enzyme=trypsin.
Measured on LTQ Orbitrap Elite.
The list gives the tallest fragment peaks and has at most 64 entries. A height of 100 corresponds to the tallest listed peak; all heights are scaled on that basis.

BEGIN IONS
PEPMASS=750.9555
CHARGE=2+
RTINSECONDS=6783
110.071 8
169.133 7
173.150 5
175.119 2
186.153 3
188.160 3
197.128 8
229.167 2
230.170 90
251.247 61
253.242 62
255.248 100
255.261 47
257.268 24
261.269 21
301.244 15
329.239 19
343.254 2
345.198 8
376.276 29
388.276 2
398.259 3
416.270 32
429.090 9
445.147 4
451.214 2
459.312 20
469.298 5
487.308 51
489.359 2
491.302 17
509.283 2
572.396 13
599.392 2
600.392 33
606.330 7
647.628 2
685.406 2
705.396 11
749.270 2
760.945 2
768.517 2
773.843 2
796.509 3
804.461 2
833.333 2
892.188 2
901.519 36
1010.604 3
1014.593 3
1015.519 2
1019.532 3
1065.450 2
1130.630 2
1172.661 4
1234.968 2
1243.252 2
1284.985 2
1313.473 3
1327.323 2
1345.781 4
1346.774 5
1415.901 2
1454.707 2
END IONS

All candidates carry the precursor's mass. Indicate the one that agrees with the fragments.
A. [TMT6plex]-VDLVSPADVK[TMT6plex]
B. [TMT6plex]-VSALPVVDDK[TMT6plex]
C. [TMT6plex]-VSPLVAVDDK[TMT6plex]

Option B. Matched b and y ions stand at 3 for A, 14 for B and 9 for C.

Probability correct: 99%
Assignments:
ion	m/z
intact tag	230.170
a1	301.244
b1	329.239
y1	376.276
a2	388.276
b2-H2O	398.259
b2	416.270
a3	459.312
b3-H2O	469.298
b3	487.308
y2	491.302
a4	572.396
b4	600.392
y3	606.330
y4	705.396
a6	768.517
b6	796.509
y5	804.461
y6	901.519
b8	1010.604
y7	1014.593
y9	1172.661